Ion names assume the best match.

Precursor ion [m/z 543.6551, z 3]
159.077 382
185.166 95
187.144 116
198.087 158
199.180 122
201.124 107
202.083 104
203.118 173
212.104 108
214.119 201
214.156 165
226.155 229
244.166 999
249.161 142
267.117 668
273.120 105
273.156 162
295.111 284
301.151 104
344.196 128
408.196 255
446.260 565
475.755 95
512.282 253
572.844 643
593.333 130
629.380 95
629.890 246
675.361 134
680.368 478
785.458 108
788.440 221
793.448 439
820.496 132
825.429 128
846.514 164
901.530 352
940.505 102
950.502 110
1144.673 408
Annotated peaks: 244.166 = y2+ +PK; 820.496 = y7+; 1144.673 = y10+ +PNI; 572.844 = y10++; 629.380 = y11++ +L; 159.077 = b2+ +AS; 273.120 = b4+ +GG; 226.155 = y2-H2O+; 198.087 = b3-H2O+; 202.083 = int SGG; 214.119 = int GGV; 301.151 = int SGGV
Sequences that fit:
1. ASGGVLPNIHNVLLPK: strong
Modifications: none
Chemical formula: C74H125N21O20
Precursor error: +1.5 ppm
Matched intensity: 37%
Backbone bonds with an ion: 6 of 15
Observed mass: 1627.943 Da
Order taken from the database: A1-S2, P7-I9, H10-L14, P15-K16

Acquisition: Sample conditions: organism: Plasmodium falciparum; strain: NF54; extract: streptavidin pull-down of biotinylated proteins; method: nanoLC-MS/MS Orbitrap Exploris 480 DDA positive mode. Protease for the digest: trypsin. Fragmentation: HCD.